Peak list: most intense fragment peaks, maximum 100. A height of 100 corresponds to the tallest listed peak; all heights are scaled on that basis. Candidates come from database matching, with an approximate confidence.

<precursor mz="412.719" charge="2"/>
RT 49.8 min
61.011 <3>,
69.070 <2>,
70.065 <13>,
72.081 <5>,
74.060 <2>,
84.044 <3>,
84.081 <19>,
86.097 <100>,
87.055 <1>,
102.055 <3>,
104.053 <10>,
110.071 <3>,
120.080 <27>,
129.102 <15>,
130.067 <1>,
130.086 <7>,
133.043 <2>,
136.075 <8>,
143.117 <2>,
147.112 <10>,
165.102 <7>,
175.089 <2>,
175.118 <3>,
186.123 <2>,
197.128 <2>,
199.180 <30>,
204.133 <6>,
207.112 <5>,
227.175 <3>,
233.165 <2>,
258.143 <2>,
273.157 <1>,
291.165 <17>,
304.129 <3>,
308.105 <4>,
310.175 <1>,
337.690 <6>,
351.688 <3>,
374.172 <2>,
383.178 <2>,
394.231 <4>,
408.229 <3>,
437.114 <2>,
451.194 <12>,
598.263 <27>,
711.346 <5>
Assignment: LIFC(cam)SGK (moderate); IIFC(cam)SGK (very weak)
The I/L forms fit the peaks equally well.
What each peak is for the first candidate:
y(1) 147.112
y(2) 204.133
y(3) 291.165
y(4) 451.194
y(5) 598.263
y(6) 711.346
b(2) 227.175
y(1)-18 129.102
y(1)-17 130.086
y(2)-18 186.123
y(3)-18 273.157
a(2) 199.180
int(FC(cam)) 308.105
imm. K-17 84.081
imm. L/I 86.097
imm. F 120.080
imm. C(cam) 133.043

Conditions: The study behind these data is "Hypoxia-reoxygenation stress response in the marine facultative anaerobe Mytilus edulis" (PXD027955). The sample derives from Mytilus edulis. The digest was prepared with trypsin. Recorded on Q Exactive.